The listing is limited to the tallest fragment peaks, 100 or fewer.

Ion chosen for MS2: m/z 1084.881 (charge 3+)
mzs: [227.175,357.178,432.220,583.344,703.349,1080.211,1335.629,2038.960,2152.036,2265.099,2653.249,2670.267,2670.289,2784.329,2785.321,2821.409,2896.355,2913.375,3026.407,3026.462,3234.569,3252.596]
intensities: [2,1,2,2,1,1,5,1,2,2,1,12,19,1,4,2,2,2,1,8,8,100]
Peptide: LLLQDPGNHLINMTSSTTLNLSADRDAGER
Conf.: probable
PTMs: none
Chemical formula: C135H226N42O49S
Monoisotopic mass: 3251.6205 Da
Matched intensity: 29%
Bonds covered: 9 of 29
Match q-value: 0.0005
Protein match: Ubiquitin conjugation factor E4 A (UBE4A, Q14139)
Position in protein: 142-171
Species: Homo sapiens
Measured neutral mass: 3251.621 Da
Stretches of unproven order: P6-H9, N12-D24, R25-D26, A27-R30
Ion assignments:
* 227.175 = b2
* 357.178 = int. LQD
* 432.220 = y4
* 583.344 = b5
* 703.349 = y6
* 2038.960 = y19
* 2152.036 = y20
* 2265.099 = y21
* 2653.249 = y25-17
* 2670.289 = y25
* 2785.321 = y26
* 2821.409 = b26
* 2896.355 = y27-17
* 2913.375 = y27
* 3026.462 = y28

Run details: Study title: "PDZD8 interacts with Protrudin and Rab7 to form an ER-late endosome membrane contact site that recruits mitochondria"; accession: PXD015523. This one is from Homo sapiens. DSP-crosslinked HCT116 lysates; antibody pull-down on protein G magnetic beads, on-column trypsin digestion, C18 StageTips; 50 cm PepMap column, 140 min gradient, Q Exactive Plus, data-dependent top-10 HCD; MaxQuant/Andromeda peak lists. Experimental condition: strain: HCT116; material: cells; treatment: DSP crosslinking; extract: immunoprecipitation, on-bead tryptic digest. The digesting enzyme was trypsin. The mass spectrometer was Q Exactive Plus. Charge deconvolution was applied to those fragments whose charge was readable.